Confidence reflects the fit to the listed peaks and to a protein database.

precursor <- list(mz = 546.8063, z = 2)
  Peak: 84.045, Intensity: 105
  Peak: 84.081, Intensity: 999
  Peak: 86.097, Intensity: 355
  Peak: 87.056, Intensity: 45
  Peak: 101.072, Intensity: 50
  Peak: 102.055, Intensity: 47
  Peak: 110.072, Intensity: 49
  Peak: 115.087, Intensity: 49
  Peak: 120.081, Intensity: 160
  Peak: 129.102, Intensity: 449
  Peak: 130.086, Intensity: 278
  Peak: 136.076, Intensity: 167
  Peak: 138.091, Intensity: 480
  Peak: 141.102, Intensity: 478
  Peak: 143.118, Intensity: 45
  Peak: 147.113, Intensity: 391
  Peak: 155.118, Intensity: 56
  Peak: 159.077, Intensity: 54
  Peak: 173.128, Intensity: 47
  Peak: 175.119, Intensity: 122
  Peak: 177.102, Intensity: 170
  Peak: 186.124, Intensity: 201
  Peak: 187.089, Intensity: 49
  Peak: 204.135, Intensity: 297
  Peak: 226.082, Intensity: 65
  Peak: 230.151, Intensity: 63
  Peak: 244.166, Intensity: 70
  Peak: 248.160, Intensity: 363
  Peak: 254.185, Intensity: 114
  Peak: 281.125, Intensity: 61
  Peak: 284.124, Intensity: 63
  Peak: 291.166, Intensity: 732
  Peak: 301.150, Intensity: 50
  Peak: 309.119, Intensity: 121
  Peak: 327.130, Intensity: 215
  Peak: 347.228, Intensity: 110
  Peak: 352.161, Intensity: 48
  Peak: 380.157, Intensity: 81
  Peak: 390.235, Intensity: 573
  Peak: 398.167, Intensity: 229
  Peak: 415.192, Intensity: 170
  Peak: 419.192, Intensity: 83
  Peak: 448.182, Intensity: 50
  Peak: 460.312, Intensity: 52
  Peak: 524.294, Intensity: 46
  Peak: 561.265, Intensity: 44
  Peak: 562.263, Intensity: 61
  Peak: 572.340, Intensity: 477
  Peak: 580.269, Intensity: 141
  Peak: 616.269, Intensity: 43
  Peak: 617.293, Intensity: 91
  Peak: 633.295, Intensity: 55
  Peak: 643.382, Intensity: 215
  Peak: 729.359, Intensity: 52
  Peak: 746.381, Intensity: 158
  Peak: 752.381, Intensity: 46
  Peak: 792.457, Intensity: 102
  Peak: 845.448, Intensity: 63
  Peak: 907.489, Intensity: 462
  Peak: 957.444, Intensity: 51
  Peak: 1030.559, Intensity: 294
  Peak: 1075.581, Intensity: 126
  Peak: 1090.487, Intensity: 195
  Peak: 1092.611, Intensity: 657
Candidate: [Carbamidomethyl]-KDNAFLVTK
ID confidence: leaning, 65%
Alternative assignments: K[Carbamidomethyl]DNAFLVTK [doubtful, 25%]
From protein: Uncharacterized protein (SAMN05444388_103401, A0A1M5LAX0)
Protein's organism: Flavobacterium johnsoniae
Neutral mass: 1091.598 Da
Peak identities under the best match:
84.081 imm. K-NH3
86.097 imm. L/I
87.056 imm. N
120.081 imm. F
129.102 y1-H2O
130.086 y1-NH3
147.113 y1
186.124 b1
230.151 y2-H2O
248.160 y2
284.124 b2-NH3
301.150 b2
347.228 y3
398.167 b3-NH3
415.192 b3
448.182 int(DNAF)
460.312 y4
616.269 b5-NH3
633.295 b5
729.359 b6-NH3
746.381 b6
792.457 y7
845.448 b7
907.489 y8

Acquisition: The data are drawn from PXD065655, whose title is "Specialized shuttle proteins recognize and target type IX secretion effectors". Species of origin: Flavobacterium johnsoniae. Sample details: strain: CJ1827 (streptomycin-resistant derivative of ATCC 17061); material: cell lysate; medium: Casitone Yeast Extract (CYE); extract: anti-GFP co-immunoprecipitation after DSSO cross-linking. Proteolytic enzyme: trypsin. Measurements were performed with Q Exactive Plus as the instrument. Fragment m/z values are singly charged equivalents where a charge could be assigned, and as recorded otherwise.